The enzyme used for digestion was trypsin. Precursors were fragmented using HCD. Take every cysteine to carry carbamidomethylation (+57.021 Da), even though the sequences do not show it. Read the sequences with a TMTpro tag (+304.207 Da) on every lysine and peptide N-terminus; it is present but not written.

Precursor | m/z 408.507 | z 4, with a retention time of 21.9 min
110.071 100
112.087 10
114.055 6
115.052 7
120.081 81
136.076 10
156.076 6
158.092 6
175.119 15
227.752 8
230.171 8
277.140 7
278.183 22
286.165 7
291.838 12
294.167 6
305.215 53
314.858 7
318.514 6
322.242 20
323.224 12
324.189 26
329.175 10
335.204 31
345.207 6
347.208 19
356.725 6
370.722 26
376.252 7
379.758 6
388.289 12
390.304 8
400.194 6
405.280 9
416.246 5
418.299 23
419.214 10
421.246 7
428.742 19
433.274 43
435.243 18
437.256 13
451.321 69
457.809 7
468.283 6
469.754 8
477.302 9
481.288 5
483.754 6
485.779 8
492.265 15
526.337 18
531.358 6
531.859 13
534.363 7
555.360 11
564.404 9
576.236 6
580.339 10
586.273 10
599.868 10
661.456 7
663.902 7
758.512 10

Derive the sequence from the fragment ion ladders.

The uncharged mass of the precursor at m/z 408.507 (4+) is 1629.999 Da.

y series, reading in from the C-terminus, initial value water plus a proton (19.018):
y1 451.321: +432.303 = K(+304.21)
y2 564.404: +113.083 = L/I
y3 661.456: +97.052 = P
y4 758.512: +97.056 = P
Gap between the last y ion and the whole peptide (MH+): 872.49 = residues left unassigned

b ladder, starting at 1.007 for a proton, read from the N-terminus:
b1 433.274: +432.267 = Q with the terminal +304.21
b2 580.339: +147.065 = F

Between the cleavages of b 580.339 and y 758.512, by the precursor mass: 293.16 = tentatively H + R, order unknown

What the steps support is QF[293.16 Da]PPLK; they leave the rest open. Mass does not tell L from I, so L stands for either.

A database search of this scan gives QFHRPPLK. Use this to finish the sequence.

293.16 = HR (calculated 293.160)
Whole peptide: calculated 1629.996 Da, measured 1629.999.

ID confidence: confident, 99%
Labelled peaks: immonium H at 110.071 | immonium R-NH3 at 112.087 | immonium F at 120.081 | b4+++ at 291.838 | int. HR at 294.167 | tag ion at 305.215 | b5+++ at 324.189 | y4++ at 379.758 | a1 at 405.280 | b4-NH3++ at 428.742 | b1 at 433.274 | b4++ at 437.256 | y1 at 451.321 | y5++ at 457.809 | b5++ at 485.779 | y6++ at 526.337 | y2 at 564.404 | b2 at 580.339 | y7++ at 599.868 | y3 at 661.456 | y4 at 758.512